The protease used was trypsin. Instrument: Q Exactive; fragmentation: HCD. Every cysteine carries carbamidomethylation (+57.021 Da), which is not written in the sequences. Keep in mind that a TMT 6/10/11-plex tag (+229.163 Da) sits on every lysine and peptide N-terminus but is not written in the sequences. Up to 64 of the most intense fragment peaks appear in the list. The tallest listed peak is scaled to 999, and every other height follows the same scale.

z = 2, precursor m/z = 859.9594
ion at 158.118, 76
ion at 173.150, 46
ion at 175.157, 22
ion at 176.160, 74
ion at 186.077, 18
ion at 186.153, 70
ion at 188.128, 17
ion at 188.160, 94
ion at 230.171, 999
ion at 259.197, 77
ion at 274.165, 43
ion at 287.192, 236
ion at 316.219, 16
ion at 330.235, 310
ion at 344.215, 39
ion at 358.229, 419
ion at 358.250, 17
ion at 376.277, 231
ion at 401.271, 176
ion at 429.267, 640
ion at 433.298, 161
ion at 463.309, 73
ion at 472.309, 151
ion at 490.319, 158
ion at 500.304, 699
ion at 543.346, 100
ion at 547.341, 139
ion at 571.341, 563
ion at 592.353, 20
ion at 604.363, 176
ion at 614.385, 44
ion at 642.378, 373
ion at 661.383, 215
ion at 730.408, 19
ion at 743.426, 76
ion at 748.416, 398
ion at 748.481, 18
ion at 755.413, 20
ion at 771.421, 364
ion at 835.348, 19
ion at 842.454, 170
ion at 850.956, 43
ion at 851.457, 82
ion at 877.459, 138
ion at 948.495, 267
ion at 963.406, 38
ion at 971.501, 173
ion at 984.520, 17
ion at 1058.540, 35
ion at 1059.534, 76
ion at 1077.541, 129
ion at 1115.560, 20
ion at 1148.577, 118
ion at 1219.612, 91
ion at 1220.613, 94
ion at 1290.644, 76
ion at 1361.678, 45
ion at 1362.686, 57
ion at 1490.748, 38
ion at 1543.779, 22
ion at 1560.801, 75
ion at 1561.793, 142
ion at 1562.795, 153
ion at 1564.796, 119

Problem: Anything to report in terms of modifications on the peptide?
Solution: None to report.

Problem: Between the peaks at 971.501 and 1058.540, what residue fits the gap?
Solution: The step is 87.039; serine (S) has residue mass 87.032 and matches it.

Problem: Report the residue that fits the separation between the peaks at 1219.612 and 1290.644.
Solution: Delta = 71.032; match: alanine (A) (residue mass 71.037).

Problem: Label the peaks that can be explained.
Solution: tag ion = 230.171, b4 = 500.304, b3 = 429.267, b5 = 571.341, b2 = 358.229, y7 = 748.416, b6 = 642.378, b7 = 771.421, a2 = 330.235, y9 = 948.495, b1 = 287.192, y1 = 376.277, y6 = 661.383, a3 = 401.271, y5 = 604.363, b9 = 971.501, b8 = 842.454, y2 = 433.298, y3 = 490.319, y3-H2O = 472.309, y4 = 547.341, y8 = 877.459, y10 = 1077.541, y11 = 1148.577, a5 = 543.346, y12 isotope = 1220.613, y12 = 1219.612, precursor-H2O^2+ isotope = 851.457, a1 = 259.197, y13 = 1290.644, y10-H2O = 1059.534, a7 = 743.426, y14 isotope = 1362.686, y14 = 1361.678, a6 = 614.385, precursor-H2O^2+ = 850.956, b10 = 1058.540, b11 = 1115.560, y7-H2O = 730.408

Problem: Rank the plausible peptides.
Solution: GAAAAAEAESGGGGGK
Probability: 0.99

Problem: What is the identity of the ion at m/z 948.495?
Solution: For m/z 948.495, the assignment is y9: the last 9 residues (AESGGGGGK), charge 1+.

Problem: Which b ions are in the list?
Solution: b1, b2, b3, b4, b5, b6, b7, b8, b9, b10 and b11.

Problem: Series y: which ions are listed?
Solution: y1, y2, y3, y4, y5, y6, y7, y8, y9, y10, y11, y12, y13 and y14.